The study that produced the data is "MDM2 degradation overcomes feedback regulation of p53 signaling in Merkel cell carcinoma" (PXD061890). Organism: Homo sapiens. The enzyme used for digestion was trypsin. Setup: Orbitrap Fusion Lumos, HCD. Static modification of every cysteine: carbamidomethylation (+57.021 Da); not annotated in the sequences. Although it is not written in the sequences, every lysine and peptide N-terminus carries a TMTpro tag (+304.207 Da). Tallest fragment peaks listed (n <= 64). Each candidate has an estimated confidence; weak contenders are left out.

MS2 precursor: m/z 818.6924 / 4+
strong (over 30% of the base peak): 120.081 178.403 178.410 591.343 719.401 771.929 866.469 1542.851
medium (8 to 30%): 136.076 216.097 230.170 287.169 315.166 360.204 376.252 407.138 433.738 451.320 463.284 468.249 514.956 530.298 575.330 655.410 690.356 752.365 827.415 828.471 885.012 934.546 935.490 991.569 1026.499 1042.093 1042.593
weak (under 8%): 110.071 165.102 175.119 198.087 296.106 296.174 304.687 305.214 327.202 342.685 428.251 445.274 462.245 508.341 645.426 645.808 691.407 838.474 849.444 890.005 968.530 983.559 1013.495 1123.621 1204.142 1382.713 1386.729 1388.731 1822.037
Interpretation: ASQQFCYTNVLIPKWHDIWTR (confidence 99%)
Chemical formula: C139[13C]14H229N35[15N]4O38S; Mass error: +4.5 ppm; Cleavages seen: 18 of 20; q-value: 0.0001; Protein: Nuclear envelope integral membrane protein 1 (NEMP1, O14524); Location: 62-82; Organism: Homo sapiens; Residues the ladder does not order: P13-K14, W19-T20
Labelled peaks: 175.12 [y(1)], 462.25 [y(3)], 575.33 [y(4)], 690.36 [y(5)], 827.42 [y(6)], 1013.50 [y(7)], 1542.85 [y(9)], 771.93 [y(9) 2+], 514.96 [y(9) 3+], 828.47 [y(10) 2+], 885.01 [y(11) 2+], 934.55 [y(12) 2+], 991.57 [y(13) 2+], 1042.09 [y(14) 2+], 1123.62 [y(15) 2+], 376.25 [b(1)], 463.28 [b(2)], 591.34 [b(3)], 719.40 [b(4)], 866.47 [b(5)], 1026.50 [b(6)], 445.27 [b(2)-H2O], 849.44 [b(5)-NH3], 691.41 [a(4)], 838.47 [a(5)], 198.09 [internal SQ-H2O], 216.10 [internal SQ], 315.17 [internal TNV], 327.20 [internal NVL], 428.25 [internal TNVL], 968.53 [internal PKWHD], 110.07 [imm H], 120.08 [imm F], 136.08 [imm Y], 305.21 [whole tag], 1042.59 [y(14) 2+ iso1]